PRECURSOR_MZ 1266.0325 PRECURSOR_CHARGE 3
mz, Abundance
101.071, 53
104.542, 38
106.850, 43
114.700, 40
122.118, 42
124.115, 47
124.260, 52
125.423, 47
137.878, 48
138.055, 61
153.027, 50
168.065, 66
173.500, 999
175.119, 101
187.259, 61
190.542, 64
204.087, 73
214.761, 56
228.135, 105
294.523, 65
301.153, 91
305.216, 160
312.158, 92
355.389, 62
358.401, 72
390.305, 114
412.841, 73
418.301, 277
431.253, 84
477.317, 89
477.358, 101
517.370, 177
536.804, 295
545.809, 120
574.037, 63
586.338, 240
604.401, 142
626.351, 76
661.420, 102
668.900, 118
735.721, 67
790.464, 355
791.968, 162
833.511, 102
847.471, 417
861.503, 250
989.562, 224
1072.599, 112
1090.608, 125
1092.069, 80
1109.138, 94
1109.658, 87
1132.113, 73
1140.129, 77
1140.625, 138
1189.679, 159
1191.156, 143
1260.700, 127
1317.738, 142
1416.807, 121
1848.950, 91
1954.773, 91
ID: (tmtpro)-IVSGEAQTVQVTPENLQDFVGK(tmtpro)PVFTVER
Probability: 99%
Mods: a TMTpro tag on the N-terminus and a TMTpro tag on K22 | Elemental formula: C158[13C]14H277N39[15N]4O52 | Calculated monoisotopic mass: 3795.0704 Da | Mass error: +1.4 ppm | Intensity explained: 48% | Cleavages seen: 16 of 28 | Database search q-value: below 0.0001 | From protein: Lon protease homolog, mitochondrial (Lonp1, Q8CGK3) | Taxon: Mus musculus | Measured neutral mass: 3795.076 Da | Residues the ladder does not order: P13-D18, F19-V20, G21-K22, P23-E28
Peak annotations:
immonium Q 101.071
y(1) 175.119
VQ internal 228.135
AQT internal 301.153
tag ion 305.216
a(1) 390.305
b(1) 418.301
b(2) 517.370
b(3) 604.401
b(4) 661.420
y(9)²⁺ 668.900
b(5) 790.464
y(11)²⁺ 791.968
a(6) 833.511
y(7) 847.471
b(6) 861.503
b(7) 989.562
b(8)-H2O 1072.599
b(8) 1090.608
y(17)²⁺ 1140.129
y(17)²⁺ iso1 1140.625
b(9) 1189.679
b(10) 1317.738
b(11) 1416.807

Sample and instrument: The material is from Mus musculus. Proteins were digested with trypsin. These are HCD spectra acquired on Orbitrap Fusion.